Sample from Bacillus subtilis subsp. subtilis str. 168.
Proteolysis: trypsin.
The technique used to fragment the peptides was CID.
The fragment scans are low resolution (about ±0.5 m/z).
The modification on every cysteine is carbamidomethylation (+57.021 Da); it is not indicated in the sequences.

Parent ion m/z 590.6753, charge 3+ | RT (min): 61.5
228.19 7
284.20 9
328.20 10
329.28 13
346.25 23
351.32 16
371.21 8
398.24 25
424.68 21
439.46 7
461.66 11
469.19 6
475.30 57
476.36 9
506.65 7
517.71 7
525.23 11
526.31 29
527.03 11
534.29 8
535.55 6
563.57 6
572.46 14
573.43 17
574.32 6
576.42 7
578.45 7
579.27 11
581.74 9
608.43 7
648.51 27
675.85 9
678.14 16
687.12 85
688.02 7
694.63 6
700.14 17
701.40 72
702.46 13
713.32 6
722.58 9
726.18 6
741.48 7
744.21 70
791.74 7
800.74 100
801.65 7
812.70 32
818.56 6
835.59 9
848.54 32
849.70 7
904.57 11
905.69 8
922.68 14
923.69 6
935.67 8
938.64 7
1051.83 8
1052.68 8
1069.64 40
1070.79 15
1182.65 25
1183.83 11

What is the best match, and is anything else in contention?
1) GILNPLNLSFIIEQAK (prob. 0.99)

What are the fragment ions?
* 800.74 = y14++
* 687.12 = y12++
* 701.40 = y6+
* 744.21 = y13++
* 475.30 = y4+
* 1069.64 = b10+
* 812.70 = b15++
* 848.54 = y7+
* 526.31 = b10-H2O++
* 648.51 = b12++
* 398.24 = b4+
* 1182.65 = b11+
* 346.25 = y3+
* 678.14 = y12-H2O++
* 351.32 = y6++
* 1070.79 = b10+ isotope
* 922.68 = b9+
* 702.46 = y6+ isotope
* 329.28 = y3-NH3+
* 525.23 = y9++
* 461.66 = b9++
* 1183.83 = b11+ isotope
* 904.57 = b9-H2O+
* 328.20 = y3-H2O+
* 284.20 = b3+
* 722.58 = b7+
* 835.59 = b8+
* 581.74 = y10++
* 476.36 = y4+ isotope
* 935.67 = y8+
* 905.69 = b9-H2O+ isotope
* 849.70 = y7+ isotope
* 608.43 = b6+
* 923.69 = b9+ isotope
* 535.55 = b10++
* 818.56 = b8-NH3+

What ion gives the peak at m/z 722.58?
That peak, m/z 722.58, is b7+: the first 7 residues (GILNPLN), charge 1+.

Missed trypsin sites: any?
None present.